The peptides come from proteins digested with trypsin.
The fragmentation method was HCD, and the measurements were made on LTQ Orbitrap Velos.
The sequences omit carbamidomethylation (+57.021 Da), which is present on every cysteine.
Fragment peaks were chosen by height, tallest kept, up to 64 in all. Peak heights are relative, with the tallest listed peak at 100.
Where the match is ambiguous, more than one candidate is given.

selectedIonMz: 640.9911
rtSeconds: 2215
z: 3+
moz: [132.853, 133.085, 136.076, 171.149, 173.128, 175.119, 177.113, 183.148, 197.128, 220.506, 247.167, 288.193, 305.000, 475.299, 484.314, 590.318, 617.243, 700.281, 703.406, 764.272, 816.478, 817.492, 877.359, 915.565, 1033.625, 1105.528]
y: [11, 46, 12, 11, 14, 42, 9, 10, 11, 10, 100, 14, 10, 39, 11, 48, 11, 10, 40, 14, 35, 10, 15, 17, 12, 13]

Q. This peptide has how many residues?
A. 16 amino acid residues.

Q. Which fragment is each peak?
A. 175.12 [y(1)] | 475.30 [y(4)] | 590.32 [y(5)] | 617.24 [b(5)] | 700.28 [b(6)-64] | 703.41 [y(6)] | 764.27 [b(6)] | 816.48 [y(7)] | 877.36 [b(7)] | 915.57 [y(8)]

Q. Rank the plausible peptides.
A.
#1 DKEEDM(+15.99)LEVLLDATKR (0.99)

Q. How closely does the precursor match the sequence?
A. Theoretical m/z 640.9909; mass error +0.2 ppm.

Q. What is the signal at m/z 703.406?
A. Assignment for m/z 703.406: y(6), i.e. the last 6 residues (LDATKR), charge 1+.

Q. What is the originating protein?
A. Tenascin-R (Tnr, Q8BYI9), residues 812 to 827.

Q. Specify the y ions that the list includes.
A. y1, y4, y5, y6, y7 and y8.